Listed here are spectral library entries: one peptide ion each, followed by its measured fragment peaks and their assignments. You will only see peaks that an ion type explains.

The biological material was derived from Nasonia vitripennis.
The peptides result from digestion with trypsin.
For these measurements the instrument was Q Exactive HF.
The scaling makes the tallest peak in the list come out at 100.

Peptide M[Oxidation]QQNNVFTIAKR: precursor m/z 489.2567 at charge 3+
[104.053, 12.0] [immonium M]
[120.081, 100.0] [immonium F]
[158.092, 13.6] [y1-NH3]
[175.119, 87.5] [y1]
[212.102, 5.5] [b2-CH4SO]
[244.169, 5.4] [y4^2+]
[276.101, 11.2] [b2]
[303.212, 12.6] [y2]
[374.251, 27.4] [y3]
[404.157, 5.4] [b3]
[462.238, 5.6] [internal NVFT]
[487.335, 36.3] [y4]
[568.246, 7.1] [b5-CH4SO]
[588.385, 76.0] [y5]
[615.217, 12.2] [b5-NH3]
[632.244, 43.1] [b5]
[651.347, 7.0] [y11-NH3^2+]
[735.452, 96.0] [y6]
Confidence in the match: confident, 99%